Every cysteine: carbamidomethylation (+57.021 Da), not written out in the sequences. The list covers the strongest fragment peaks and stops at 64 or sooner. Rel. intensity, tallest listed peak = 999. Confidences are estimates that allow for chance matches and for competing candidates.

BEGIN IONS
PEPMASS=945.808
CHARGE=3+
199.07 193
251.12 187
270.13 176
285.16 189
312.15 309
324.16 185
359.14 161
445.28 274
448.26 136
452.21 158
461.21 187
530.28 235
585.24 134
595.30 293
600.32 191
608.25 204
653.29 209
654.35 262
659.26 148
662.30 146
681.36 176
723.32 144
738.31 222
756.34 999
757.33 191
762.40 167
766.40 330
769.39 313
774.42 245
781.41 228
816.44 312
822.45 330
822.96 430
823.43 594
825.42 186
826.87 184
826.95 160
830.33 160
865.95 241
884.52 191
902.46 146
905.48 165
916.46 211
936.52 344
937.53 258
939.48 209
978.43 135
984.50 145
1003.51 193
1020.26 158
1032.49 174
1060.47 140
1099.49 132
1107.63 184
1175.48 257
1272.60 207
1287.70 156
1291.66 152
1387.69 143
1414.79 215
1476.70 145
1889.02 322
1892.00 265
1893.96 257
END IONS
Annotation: y4 = 445.28, y7 = 766.40, y8 = 823.43, y9 = 936.52, y16++ = 822.45, y17++ = 902.46, b2 = 199.07, b3 = 312.15, b7 = 756.34, b9 = 1032.49, internal PPE = 324.16
Plausible peptides:
- (+26.02)-DGILSDEIYCPPETAVLLGSYAVQAK 40%
Precursor neutral mass: 2834.402 Da

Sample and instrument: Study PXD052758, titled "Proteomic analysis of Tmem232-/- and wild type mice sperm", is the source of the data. The specimen is from Mus musculus. Sample conditions: material: sperm from caudal epididymis; time: 8 weeks old; multiplexed genotypes: Tmem232 knockout and wild type. Proteins were proteolysed with trypsin. Note that the instrument was timsTOF Pro. Fragment m/z values are singly charged equivalents where a charge could be assigned, and as recorded otherwise.